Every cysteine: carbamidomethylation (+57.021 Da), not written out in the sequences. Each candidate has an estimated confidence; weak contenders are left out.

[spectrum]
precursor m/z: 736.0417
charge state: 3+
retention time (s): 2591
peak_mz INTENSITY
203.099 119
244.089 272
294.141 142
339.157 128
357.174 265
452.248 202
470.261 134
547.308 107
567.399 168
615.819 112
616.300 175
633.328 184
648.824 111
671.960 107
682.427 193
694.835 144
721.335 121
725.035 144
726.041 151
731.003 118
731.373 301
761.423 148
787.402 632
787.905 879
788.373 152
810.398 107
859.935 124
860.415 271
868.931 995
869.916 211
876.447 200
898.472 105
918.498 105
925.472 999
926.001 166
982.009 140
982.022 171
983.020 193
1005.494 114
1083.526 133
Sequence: ENILYGKPNATEDEIVMAAK
Posterior probability: 90%
Mods: none; Theoretical neutral mass: 2205.0987 Da; Error: +2.1 ppm; Matched intensity: 66%; Bond coverage: 8 of 19; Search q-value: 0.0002; Source protein: Vitamin B12 import ATP-binding protein BtuD (NEF87_003970, A0ABY6HW00); Organism: Candidatus Lokiarchaeum; Precursor neutral mass: 2205.103 Da
Peak identities:
y7 761.423
y8 876.447
y9 1005.494
y13^2 694.835
y15^2 787.402
y16^2 868.931
y17^2 925.472
y18^2 982.009
b2 244.089
b3 357.174
b4 470.261
b5 633.328
y16-H2O^2 859.935
y16-NH3^2 860.415
b4-H2O 452.248
b5-NH3 616.300
b8-NH3 898.472
b10-NH3 1083.526
y15^2 M+1 787.905

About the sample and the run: The specimen is from Candidatus Lokiarchaeum ossiferum. Sample details: material: formaldehyde-crosslinked cell lysate; treatment: IgG beads (control); extract: immunoprecipitation, on-bead digest. Proteolysis: trypsin. Spectra from timsTOF HT.